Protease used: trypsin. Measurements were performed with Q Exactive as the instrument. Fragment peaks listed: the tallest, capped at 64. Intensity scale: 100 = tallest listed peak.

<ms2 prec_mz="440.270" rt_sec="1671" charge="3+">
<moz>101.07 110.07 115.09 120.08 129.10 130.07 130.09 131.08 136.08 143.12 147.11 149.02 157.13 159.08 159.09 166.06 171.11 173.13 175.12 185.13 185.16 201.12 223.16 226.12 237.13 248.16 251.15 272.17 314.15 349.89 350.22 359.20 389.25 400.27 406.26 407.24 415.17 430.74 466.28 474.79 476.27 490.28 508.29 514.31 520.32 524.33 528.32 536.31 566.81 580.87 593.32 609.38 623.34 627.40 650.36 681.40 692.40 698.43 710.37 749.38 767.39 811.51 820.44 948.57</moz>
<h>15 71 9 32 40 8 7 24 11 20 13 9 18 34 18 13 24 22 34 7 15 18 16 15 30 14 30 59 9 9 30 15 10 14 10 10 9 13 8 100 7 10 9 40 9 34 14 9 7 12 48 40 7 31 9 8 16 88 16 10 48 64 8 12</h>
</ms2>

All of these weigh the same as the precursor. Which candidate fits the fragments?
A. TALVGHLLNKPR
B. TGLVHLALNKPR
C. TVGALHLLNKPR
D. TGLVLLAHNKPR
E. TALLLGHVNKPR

Best fit: B
b and y ion matches: 8 for A, 15 for B, 9 for C, 10 for D and 6 for E.

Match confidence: 99%
Matched peaks: {"immonium H": 110.07, "a2": 131.08, "LA-CO internal": 157.13, "b2": 159.08, "y1": 175.12, "LA internal": 185.13, "HL-CO internal": 223.16, "VH internal": 237.13, "HL internal": 251.15, "y2": 272.17, "y9^3": 349.89, "LVH internal": 350.22, "y3": 400.27, "y7^2": 406.26, "GLVH internal": 407.24, "y8^2": 474.79, "b5-H2O": 490.28, "b5": 508.29, "y4": 514.31, "b10^2": 524.33, "y10^2": 580.87, "y11^2": 609.38, "y5": 627.40, "y6-NH3": 681.40, "y6": 698.43, "y7": 811.51, "y8": 948.57}
Probably co-isolated: IGSFVETK [z=2] - y1 147.11, b2 171.11, y2 248.16, y4 476.27, y5 623.34, y6 710.37, y7 767.39